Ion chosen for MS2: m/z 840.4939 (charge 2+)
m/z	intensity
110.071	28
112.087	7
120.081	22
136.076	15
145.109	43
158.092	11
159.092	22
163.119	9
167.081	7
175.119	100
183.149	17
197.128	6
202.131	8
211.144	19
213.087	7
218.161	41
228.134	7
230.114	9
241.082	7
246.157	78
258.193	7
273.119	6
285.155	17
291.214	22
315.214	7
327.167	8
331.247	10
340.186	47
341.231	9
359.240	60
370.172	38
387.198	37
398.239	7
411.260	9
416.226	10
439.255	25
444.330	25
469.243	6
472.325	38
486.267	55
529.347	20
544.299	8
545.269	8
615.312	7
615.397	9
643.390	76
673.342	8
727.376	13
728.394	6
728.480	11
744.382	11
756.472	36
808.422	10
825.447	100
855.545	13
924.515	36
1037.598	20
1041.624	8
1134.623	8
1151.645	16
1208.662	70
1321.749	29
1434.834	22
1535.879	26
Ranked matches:
  [iTRAQ4plex]-TLLGNLVPLEVPDR 0.99
Precursor mass error: -0.4 ppm
Matched intensity: 82%
Source protein: Izumo sperm-egg fusion protein 3 (Izumo3, A6PWV3)
Protein positions: 36-49
Organism: Mus musculus
Neutral mass: 1678.973 Da
Residues the ladder does not order: P12-D13
Matched peaks:
ion	m/z
y1	175.119
y3	387.198
y4	486.267
y5	615.312
y6	728.394
y7	825.447
y8	924.515
y9	1037.598
y10	1151.645
y11	1208.662
y12	1321.749
y13	1434.834
b1	246.157
b2	359.240
b3	472.325
b4	529.347
b5	643.390
b6	756.472
b7	855.545
y1-NH3	158.092
y2-NH3	273.119
y3-NH3	370.172
y4-NH3	469.243
y7-NH3	808.422
y10-NH3	1134.623
b2-H2O	341.231
a1	218.161
a2	331.247
a3	444.330
a5	615.397
a6	728.480
int PL-CO	183.149
int VP	197.128
int PL	211.144
int PD	213.087
int NL	228.134
int LGN	285.155
int PLE	340.186
int LLGN	398.239
int VPLE	439.255
R-NH3 immonium	112.087
cleaved tag	145.109

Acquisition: The biological material was derived from Mus musculus. Sample conditions: material: sperm; itraq mix: Cmtm4 knockout and wild type. Protease: trypsin. Acquisition instrument: Q Exactive.